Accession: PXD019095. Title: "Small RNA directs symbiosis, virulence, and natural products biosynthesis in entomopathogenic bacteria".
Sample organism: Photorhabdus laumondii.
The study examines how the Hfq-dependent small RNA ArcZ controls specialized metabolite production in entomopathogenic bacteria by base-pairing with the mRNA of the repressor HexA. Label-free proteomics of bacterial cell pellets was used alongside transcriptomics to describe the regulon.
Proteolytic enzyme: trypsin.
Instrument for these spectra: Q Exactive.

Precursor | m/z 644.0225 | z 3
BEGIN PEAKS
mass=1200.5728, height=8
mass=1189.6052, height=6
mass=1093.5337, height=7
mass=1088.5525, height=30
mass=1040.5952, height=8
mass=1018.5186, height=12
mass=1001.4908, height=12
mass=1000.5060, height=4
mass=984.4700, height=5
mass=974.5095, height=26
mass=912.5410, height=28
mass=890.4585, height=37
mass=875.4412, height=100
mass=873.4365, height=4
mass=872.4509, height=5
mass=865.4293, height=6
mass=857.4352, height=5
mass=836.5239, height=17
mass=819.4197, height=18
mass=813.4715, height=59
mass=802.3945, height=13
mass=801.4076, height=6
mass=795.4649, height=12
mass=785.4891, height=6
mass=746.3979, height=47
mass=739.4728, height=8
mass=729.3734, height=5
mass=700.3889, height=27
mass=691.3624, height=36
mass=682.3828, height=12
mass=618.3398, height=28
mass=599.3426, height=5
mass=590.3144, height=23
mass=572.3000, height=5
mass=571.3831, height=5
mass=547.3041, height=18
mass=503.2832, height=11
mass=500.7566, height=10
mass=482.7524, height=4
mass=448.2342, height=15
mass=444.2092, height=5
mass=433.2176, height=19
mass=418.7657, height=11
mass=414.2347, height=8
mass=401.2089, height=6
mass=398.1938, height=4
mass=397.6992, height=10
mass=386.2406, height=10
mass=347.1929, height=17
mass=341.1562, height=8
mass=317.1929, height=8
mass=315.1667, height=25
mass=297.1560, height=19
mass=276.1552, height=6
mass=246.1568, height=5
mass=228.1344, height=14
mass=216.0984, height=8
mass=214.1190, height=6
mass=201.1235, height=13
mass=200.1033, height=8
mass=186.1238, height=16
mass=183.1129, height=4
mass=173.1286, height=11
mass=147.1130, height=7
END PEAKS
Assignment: KLIDETIVQAQTSGVAEK, 99%
PTMs: none; Explained intensity: 43%; Protein match: Glutamate/aspartate ABC transporter substrate-binding protein (GPY51_11870, A0A6L9JJC4); Residues: 242-259; Order not fixed by the main ion series: K1-E5, G14-V15
Fragment matches:
BEGIN PEAKS
mass=1200.5728, height=8 "none"
mass=1189.6052, height=6 "none"
mass=1093.5337, height=7 "none"
mass=1088.5525, height=30 "none"
mass=1040.5952, height=8 "b9"
mass=1018.5186, height=12 "y10"
mass=1001.4908, height=12 "y10-NH3"
mass=1000.5060, height=4 "y10-H2O"
mass=984.4700, height=5 "none"
mass=974.5095, height=26 "none"
mass=912.5410, height=28 "b8"
mass=890.4585, height=37 "y9"
mass=875.4412, height=100 "none"
mass=873.4365, height=4 "y9-NH3"
mass=872.4509, height=5 "y9-H2O"
mass=865.4293, height=6 "none"
mass=857.4352, height=5 "none"
mass=836.5239, height=17 "none"
mass=819.4197, height=18 "y8"
mass=813.4715, height=59 "b7"
mass=802.3945, height=13 "y8-NH3"
mass=801.4076, height=6 "y8-H2O"
mass=795.4649, height=12 "b7-H2O"
mass=785.4891, height=6 "none"
mass=746.3979, height=47 "none"
mass=739.4728, height=8 "none"
mass=729.3734, height=5 "none"
mass=700.3889, height=27 "b6"
mass=691.3624, height=36 "y7"
mass=682.3828, height=12 "b6-H2O"
mass=618.3398, height=28 "none"
mass=599.3426, height=5 "b5"
mass=590.3144, height=23 "y6"
mass=572.3000, height=5 "y6-H2O"
mass=571.3831, height=5 "none"
mass=547.3041, height=18 "none"
mass=503.2832, height=11 "y5"
mass=500.7566, height=10 "y10-H2O++"
mass=482.7524, height=4 "none"
mass=448.2342, height=15 "none"
mass=444.2092, height=5 "none"
mass=433.2176, height=19 "none"
mass=418.7657, height=11 "none"
mass=414.2347, height=8 "none"
mass=401.2089, height=6 "y8-H2O++"
mass=398.1938, height=4 "none"
mass=397.6992, height=10 "none"
mass=386.2406, height=10 "none"
mass=347.1929, height=17 "y3"
mass=341.1562, height=8 "none"
mass=317.1929, height=8 "none"
mass=315.1667, height=25 "none"
mass=297.1560, height=19 "none"
mass=276.1552, height=6 "y2"
mass=246.1568, height=5 "none"
mass=228.1344, height=14 "int(VQ)"
mass=216.0984, height=8 "none"
mass=214.1190, height=6 "none"
mass=201.1235, height=13 "none"
mass=200.1033, height=8 "int(QA)"
mass=186.1238, height=16 "none"
mass=183.1129, height=4 "none"
mass=173.1286, height=11 "none"
mass=147.1130, height=7 "y1"
END PEAKS
Likely interfering peptide: VTNVEQAVMAAR, 2+, precursor 644.84. Ions: b2 201.1235, y2 246.1568, b3 315.1667, y3 317.1929, b4 414.2347, y4 448.2342, y5 547.3041, y6 618.3398, y7 746.3979, y8 875.4412, y9 974.5095, y10 1088.5525, y11 1189.6052